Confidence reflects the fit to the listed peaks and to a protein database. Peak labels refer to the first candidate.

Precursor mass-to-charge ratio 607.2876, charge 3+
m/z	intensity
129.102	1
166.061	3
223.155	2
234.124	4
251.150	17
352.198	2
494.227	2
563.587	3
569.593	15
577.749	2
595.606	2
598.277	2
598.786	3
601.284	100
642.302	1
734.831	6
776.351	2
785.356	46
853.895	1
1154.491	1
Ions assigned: 1154.491: y9 | 577.749: y9++ | 734.831: y12++ | 785.356: y13++ | 569.593: y14+++ | 251.150: b2 | 352.198: b3 | 129.102: y1-H2O | 776.351: y13-H2O++ | 223.155: a2 | 601.284: precursor-H2O+++
Sequence: IHTGEKPYEC[+57.0215]IQC[+57.0215]GK (0.90)
Elemental formula: C77H122N22O25S2; Error: +0.9 ppm; Intensity explained: 91%; Residues the ladder does not order: G4-K6, P7-K15

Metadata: The sample: run type: standard. Fragmented by HCD. These are synthetic peptides, not a digest.